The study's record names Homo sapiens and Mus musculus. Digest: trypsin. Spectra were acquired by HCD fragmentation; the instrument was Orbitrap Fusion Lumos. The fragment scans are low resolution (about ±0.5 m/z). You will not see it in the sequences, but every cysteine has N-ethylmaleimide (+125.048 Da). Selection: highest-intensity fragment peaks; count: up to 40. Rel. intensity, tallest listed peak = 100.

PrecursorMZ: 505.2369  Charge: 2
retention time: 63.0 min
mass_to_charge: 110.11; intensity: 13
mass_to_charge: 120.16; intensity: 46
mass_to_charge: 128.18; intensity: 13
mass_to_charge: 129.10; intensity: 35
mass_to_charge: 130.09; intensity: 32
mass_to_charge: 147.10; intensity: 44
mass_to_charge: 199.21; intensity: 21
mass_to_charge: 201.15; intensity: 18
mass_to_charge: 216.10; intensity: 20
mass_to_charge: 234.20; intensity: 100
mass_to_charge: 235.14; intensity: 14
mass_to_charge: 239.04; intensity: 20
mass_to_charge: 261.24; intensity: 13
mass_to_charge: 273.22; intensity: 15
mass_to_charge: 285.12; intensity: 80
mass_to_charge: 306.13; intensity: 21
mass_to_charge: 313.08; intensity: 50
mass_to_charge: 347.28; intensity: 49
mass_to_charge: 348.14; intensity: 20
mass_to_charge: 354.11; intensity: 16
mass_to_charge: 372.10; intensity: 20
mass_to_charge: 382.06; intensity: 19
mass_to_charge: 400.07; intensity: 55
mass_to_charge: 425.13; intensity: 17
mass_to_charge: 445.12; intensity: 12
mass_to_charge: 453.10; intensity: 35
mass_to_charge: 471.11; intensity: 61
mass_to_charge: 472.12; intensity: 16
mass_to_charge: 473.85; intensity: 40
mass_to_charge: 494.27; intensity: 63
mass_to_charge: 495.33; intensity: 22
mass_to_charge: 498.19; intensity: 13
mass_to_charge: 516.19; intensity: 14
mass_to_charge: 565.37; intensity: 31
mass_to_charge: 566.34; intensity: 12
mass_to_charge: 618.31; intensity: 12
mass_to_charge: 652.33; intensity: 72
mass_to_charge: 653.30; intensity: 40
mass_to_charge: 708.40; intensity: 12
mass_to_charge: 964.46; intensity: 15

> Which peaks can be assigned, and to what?
  147.10 y1 +K
  234.20 y2 +S
  347.28 y3 +L
  494.27 y4 +F
  565.37 y5 +A
  652.33 y6 +S
  445.12 b3 +CES
  516.19 b4 +A
  129.10 y1-H2O
  216.10 y2-H2O
  498.19 b4-H2O
  201.15 a1
  120.16 immonium F
  495.33 y4 13C
  566.34 y5 13C
  653.30 y6 13C

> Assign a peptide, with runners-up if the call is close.
CESAFLSK
P(correct): 99%

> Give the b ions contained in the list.
b3 and b4.

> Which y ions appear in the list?
y1, y2, y3, y4, y5 and y6.

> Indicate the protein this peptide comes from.
Large ribosomal subunit protein eL24 (RPL24, P83731, Homo sapiens), residues 36 to 43 (shared; other genes: 1).